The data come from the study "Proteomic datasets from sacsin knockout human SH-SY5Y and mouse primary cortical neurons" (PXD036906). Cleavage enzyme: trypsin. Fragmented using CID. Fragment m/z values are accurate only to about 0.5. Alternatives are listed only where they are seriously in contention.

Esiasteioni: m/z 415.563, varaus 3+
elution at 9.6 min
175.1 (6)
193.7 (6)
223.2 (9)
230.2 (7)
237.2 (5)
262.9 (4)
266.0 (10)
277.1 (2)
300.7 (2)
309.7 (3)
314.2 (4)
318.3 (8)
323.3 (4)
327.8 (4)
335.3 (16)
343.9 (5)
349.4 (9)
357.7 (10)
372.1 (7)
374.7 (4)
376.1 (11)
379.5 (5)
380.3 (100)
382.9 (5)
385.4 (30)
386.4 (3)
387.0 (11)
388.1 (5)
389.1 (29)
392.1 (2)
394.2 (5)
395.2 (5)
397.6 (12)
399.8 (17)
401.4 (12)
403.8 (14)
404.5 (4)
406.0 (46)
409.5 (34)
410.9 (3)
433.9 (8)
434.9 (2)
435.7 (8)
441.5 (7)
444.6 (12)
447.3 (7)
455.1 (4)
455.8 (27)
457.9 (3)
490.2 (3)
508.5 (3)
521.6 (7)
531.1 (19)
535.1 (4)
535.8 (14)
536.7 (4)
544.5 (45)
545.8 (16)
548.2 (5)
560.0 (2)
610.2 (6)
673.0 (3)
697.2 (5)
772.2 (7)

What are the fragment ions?
175.1 y1, 531.1 y4, 266.0 y4²⁺, 309.7 y5²⁺, 772.2 y7, 387.0 y7²⁺, 357.7 b5²⁺, 406.0 b6²⁺, 455.8 b7²⁺, 535.8 b8²⁺, 397.6 b6-NH3²⁺ or b6-H2O²⁺, 409.5 p-H2O³⁺

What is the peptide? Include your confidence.
(tmt)-RSPGSPVC(cam)R (near certain, 99%)

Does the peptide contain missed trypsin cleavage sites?
1 missed: after R1.

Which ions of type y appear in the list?
y1, y4, y5 and y7.

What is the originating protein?
Glucocorticoid-induced transcript 1 protein (Glcci1, Q8K3I9), residues 135 to 143.